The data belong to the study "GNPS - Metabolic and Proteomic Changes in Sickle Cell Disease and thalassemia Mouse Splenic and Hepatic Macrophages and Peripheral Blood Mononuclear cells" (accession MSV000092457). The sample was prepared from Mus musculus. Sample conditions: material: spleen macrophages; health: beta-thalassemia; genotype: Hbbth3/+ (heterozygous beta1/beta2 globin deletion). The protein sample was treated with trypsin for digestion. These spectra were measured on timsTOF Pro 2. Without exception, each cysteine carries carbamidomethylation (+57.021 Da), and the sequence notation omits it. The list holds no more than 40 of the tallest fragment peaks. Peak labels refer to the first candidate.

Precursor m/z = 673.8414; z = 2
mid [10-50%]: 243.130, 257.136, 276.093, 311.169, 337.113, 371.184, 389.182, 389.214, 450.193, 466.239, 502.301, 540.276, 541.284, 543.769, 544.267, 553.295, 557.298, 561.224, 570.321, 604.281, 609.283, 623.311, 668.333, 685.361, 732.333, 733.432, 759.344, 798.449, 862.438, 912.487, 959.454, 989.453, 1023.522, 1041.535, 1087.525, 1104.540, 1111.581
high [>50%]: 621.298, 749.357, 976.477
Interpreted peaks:
243.130,b2
371.184,b3
544.267,y9-NH3^2
557.298,y5-CH4SO
604.281,y5-NH3
621.298,y5
685.361,y6-CH4SO
732.333,y6-NH3
749.357,y6
862.438,y7
912.487,y8-CH4SO
959.454,y8-NH3
976.477,y8
1087.525,y9-NH3
1104.540,y9
Interpretation: LEQNLQQM(ox)QAK
ID confidence: near certain
Calculated monoisotopic mass: 1345.6660 Da
Mass error: +1.7 ppm
Share of listed intensity explained: 53%
Backbone bonds with an ion: 5 of 10
Protein match: Nucleoprotein TPR (Tpr, F6ZDS4)
Residues: 1360-1370
Organism: Mus musculus